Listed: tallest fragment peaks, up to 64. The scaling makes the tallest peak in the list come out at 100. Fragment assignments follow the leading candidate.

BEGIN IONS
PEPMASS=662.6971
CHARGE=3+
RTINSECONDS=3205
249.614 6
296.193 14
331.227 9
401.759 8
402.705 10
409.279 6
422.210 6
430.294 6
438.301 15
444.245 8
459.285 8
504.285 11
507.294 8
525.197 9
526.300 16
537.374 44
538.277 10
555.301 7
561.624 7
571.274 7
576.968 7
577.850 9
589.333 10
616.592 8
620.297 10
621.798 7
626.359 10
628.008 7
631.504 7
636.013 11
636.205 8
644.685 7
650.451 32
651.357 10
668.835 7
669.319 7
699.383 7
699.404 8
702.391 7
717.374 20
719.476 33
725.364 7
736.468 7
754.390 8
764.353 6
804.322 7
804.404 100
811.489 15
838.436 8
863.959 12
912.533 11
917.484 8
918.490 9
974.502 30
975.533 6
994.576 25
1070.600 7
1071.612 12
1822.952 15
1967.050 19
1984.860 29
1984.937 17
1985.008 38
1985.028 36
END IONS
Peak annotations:
331.227 y3+ +LAK
459.285 y4+ +Q
717.374 y6+ +EE
804.404 y7+ +S
402.705 y7++
917.484 y8+ +L
974.502 y9+ +G
538.277 y10++ +T
668.835 y12++ +C[Carbamidomethyl]T
725.364 y13++ +L
438.301 b4+
537.374 b5+ +V
650.451 b6+ +L
863.959 y16-H2O++
994.576 b9-H2O+
526.300 b10-H2O++
626.359 b12-H2O++
1822.952 b17-NH3+
296.193 internal-PVV
409.279 internal-LPVV
918.490 y8+ M+1
Suggested sequence: KLPVVLC[Carbamidomethyl]TTGLSEEQLAK
Chance of being right: 99%
Other contenders: none
Mods: carbamidomethylation on C7
Theoretical neutral mass: 1985.0867 Da
Error: -8.7 ppm
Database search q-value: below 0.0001
Residues whose order the peaks leave open: K1-V4, C7-T8, L16-K18

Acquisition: Proteins were proteolysed with trypsin.